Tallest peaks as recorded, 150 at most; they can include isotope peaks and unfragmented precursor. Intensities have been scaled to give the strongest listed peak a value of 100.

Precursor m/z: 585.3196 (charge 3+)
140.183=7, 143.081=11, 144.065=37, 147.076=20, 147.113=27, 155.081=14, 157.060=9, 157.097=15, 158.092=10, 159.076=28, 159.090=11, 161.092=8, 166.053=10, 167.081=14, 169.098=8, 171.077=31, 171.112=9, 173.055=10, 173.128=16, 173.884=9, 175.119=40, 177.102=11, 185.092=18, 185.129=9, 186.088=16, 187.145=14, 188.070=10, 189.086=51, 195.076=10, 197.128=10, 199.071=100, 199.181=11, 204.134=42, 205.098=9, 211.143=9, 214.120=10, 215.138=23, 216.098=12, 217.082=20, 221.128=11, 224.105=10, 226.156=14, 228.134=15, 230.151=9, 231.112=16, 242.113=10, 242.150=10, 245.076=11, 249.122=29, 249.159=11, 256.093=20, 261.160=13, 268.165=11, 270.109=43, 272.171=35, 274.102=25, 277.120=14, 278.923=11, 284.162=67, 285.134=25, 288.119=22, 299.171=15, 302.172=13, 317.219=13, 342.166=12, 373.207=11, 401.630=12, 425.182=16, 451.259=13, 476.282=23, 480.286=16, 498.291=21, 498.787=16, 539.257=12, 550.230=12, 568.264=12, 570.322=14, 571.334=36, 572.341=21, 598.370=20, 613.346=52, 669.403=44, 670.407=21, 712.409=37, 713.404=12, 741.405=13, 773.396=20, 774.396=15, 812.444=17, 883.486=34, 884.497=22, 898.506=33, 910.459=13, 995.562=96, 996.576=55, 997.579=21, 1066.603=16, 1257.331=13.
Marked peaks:
175.119: y1
476.282: y4
613.346: y5
712.409: y6
898.506: y8
995.562: y9
498.291: y9²⁺
1066.603: y10
189.086: b2
302.172: b3
158.092: y1-NH3
171.077: b2-H2O
284.162: b3-H2O
161.092: a2
256.093: ASD-H2O internal
274.102: ASD internal
Shortlist:
* STLLASDAPSVVHTISR 99%
Mods: none | Intensity explained: 27% | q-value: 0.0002 | Protein match: Protein FMP52, mitochondrial (MMYC01_206412, A0A175W0S2) | Location: 19-35 | Protein's organism: Madurella mycetomatis | Neutral mass: 1752.937 Da | Stretches of unproven order: S1-T2, L4-D7, S10-V11, T14-S16

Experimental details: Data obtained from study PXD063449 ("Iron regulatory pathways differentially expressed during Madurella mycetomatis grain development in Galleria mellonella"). The sample originates from Madurella mycetomatis. Madurella mycetomatis grain formation was studied in a Galleria mellonella larval infection model by transcriptomics. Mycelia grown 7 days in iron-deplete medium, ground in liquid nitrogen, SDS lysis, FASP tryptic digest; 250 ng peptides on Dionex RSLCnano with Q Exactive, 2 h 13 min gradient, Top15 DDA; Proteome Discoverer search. Recorded for this sample: strain: MM55; material: mycelia; treatment: iron limitation; time: 7 days; medium: iron-deplete yeast nitrogen base with glucose and glutamine, pH 6.5; extract: SDS lysate, FASP tryptic digest. Digestion enzyme: trypsin. Fragment spectra were generated by HCD and measured on Q Exactive.